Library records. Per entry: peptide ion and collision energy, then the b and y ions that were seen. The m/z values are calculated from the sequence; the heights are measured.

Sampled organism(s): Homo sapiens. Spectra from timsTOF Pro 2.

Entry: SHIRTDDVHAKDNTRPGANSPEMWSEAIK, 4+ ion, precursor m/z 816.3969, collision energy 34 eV
(260.1969,80) (y2)
(545.7655,28) (y9(2+))
(566.7783,100) (b10(2+))
(745.3608,55) (b13(2+))
(825.3849,60) (b7)
(864.4284,27) (y7)
(924.4534,32) (b8)
(944.4545,51) (y17(2+))
(1066.0155,42) (y19(2+))

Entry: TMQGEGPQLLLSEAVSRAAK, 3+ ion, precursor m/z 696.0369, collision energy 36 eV
(361.1540,51) (b3)
(416.2378,24) (y8(2+))
(418.1755,100) (b4)
(459.7538,57) (y9(2+))
(532.3202,64) (y5)
(629.3799,10) (y12(2+))
(631.3886,27) (y6)
(701.2923,41) (b7)
(702.4257,18) (y7)
(741.9355,29) (y14(2+))
(770.4463,58) (y15(2+))
(831.4683,24) (y8)
(834.9676,56) (y16(2+))
(863.4783,45) (y17(2+))
(918.5003,32) (y9)
(927.5076,74) (y18(2+))
(942.4349,27) (b9)
(1031.5844,22) (y10)
(1055.5190,22) (b10)
(1144.6685,43) (y11)
(1257.7526,13) (y12)
(1641.8153,5) (b16)

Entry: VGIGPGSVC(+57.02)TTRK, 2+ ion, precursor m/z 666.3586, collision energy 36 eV
(404.2616,47) (y3)
(505.3093,29) (y4)
(665.3399,27) (y5)
(764.4083,18) (y6)
(851.4404,100) (y7)
(1005.5146,42) (y9)
(1062.5360,14) (y10)